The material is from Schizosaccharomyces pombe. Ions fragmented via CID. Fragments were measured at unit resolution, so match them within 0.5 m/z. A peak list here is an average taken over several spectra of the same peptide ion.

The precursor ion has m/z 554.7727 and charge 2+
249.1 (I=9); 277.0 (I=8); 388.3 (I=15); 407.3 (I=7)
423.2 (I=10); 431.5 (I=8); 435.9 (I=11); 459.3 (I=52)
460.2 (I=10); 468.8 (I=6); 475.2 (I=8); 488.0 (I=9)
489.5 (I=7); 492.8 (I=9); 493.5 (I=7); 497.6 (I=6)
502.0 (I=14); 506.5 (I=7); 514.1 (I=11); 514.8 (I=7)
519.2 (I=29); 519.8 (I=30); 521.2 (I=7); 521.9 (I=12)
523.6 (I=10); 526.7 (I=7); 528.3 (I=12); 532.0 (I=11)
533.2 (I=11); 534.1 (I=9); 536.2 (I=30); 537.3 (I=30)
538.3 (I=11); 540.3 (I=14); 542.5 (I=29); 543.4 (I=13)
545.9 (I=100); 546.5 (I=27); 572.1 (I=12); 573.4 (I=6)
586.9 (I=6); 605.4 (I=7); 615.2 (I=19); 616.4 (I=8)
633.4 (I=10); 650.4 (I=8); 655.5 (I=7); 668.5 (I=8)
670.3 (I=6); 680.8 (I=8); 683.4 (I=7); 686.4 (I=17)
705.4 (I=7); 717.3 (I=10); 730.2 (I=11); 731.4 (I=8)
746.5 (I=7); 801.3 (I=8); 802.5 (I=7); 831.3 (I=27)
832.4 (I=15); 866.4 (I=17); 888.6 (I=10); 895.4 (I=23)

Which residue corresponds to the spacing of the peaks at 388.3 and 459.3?
With a residue mass of 71.0, alanine (A) matches the gap of 71.0.

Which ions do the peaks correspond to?
388.3 is y3 | 459.3 is y4 | 686.4 is y6 | 888.6 is y8 | 423.2 is b4 | 650.4 is b6 | 519.2 is b5-H2O | 545.9 is parent-H2O^2+ | 460.2 is y4 isotope

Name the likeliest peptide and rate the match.
1. YGSDNIANVR | firm

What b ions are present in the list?
b4 and b6.